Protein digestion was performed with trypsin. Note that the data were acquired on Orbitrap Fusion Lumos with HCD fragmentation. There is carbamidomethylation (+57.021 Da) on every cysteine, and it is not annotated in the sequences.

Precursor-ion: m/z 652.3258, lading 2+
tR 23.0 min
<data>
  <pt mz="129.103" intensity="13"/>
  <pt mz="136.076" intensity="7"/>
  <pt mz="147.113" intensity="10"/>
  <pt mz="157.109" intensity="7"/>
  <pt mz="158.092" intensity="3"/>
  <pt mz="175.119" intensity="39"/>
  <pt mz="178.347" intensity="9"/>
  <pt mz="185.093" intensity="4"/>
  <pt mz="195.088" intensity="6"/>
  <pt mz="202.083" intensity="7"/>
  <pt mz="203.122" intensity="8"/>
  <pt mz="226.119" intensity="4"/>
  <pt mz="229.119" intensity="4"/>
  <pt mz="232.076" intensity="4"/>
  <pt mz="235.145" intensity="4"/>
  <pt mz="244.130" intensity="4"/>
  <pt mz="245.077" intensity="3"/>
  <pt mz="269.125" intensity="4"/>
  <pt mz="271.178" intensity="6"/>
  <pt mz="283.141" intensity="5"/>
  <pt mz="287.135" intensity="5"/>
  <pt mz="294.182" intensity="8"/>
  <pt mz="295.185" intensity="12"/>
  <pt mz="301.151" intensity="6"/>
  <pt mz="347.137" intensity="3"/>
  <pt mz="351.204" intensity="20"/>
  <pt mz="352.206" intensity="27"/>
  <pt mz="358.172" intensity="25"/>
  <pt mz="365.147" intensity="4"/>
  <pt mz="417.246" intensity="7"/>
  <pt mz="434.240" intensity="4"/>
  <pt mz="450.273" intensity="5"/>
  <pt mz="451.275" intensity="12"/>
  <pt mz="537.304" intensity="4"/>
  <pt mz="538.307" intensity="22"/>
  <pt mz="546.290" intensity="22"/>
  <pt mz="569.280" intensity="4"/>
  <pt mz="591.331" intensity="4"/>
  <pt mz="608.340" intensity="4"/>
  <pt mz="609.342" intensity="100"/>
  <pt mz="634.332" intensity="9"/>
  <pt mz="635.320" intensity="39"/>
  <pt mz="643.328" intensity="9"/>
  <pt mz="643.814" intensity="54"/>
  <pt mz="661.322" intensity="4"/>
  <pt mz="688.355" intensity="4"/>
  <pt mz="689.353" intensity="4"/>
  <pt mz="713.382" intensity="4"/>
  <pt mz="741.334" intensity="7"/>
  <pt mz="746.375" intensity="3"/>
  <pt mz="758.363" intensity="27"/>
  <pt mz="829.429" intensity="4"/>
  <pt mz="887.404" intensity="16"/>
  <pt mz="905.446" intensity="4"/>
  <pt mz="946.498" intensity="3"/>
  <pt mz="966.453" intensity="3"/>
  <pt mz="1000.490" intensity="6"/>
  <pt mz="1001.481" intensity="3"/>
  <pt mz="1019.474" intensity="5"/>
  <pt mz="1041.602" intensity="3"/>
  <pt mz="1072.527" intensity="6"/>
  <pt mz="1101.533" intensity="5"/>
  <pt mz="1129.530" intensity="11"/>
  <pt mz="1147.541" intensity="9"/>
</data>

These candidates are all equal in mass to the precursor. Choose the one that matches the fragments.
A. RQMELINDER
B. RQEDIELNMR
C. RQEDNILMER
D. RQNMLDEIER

It's D: RQNMLDEIER. The number of matched b and y ions is 5 for A, 4 for B, 5 for C and 12 for D.

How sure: 99%
What each peak is: 157.109 (y1-18), 158.092 (y1-17), 175.119 (y1), 287.135 (y2-17), 417.246 (y3), 546.290 (y4), 643.328 (b5), 643.814 (parent-17^2+), 661.322 (y5), 741.334 (b6-17), 758.363 (b6), 887.404 (b7), 905.446 (y7), 1000.490 (b8), 1001.481 (y8-18), 1019.474 (y8), 1101.533 (a9), 1129.530 (b9), 1147.541 (y9)